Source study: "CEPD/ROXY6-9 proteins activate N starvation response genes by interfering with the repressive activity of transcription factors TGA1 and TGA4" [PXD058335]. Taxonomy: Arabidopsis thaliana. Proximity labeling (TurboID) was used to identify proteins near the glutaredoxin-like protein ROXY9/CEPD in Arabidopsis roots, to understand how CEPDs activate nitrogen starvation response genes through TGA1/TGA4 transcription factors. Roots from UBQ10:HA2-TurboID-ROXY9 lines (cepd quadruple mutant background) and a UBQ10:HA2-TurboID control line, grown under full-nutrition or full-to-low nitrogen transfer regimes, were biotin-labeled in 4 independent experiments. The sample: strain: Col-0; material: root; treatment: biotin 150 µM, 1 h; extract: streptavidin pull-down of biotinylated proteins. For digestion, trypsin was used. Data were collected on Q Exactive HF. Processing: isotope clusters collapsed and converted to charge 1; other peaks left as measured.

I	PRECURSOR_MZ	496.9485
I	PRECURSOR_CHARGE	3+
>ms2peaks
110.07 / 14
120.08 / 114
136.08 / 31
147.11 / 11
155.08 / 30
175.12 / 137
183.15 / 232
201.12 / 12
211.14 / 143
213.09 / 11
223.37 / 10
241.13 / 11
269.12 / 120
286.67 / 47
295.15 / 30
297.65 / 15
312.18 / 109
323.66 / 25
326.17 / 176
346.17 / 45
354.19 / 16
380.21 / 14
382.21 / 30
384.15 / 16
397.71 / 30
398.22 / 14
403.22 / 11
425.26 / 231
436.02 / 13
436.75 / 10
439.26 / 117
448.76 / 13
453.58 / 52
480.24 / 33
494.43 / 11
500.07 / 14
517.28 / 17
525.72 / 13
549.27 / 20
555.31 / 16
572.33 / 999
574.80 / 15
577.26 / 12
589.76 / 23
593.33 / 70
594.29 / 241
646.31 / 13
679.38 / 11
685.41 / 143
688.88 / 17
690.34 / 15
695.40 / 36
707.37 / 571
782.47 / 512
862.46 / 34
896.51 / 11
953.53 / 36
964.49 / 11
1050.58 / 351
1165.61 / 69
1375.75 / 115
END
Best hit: LPLDPGNPLFLHR
Assignment confidence: 99%
Mods: none
Elemental formula: C70H109N19O17
Calculated mass: 1487.8249 Da
Mass error: -0.8 ppm
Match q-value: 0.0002
Precursor neutral mass: 1487.824 Da
Fragment assignments:
y4+	572.33
b7+	707.37
y6+	782.47
y9+	1050.58
int PLDPGN	594.29
a2+	183.15
y3+	425.26
int PLD	326.17
b2+	211.14
y5+	685.41
y1+	175.12
int PGN	269.12
b4+	439.26
y12+	1375.75
Imm-F	120.08
y2+	312.18
b6+	593.33
y10+	1165.61
y4++	286.67
y8+	953.53
int PLDPG	480.24
y2-NH3+	295.15
int GNPL	382.21
int PG	155.08
y9-NH3++	517.28
int DPGN	384.15
y4-NH3+	555.31
b7-NH3+	690.34
Imm-H	110.07
int FLH	398.22
y7++	448.76
a7+	679.38
y7+	896.51
int DP	213.09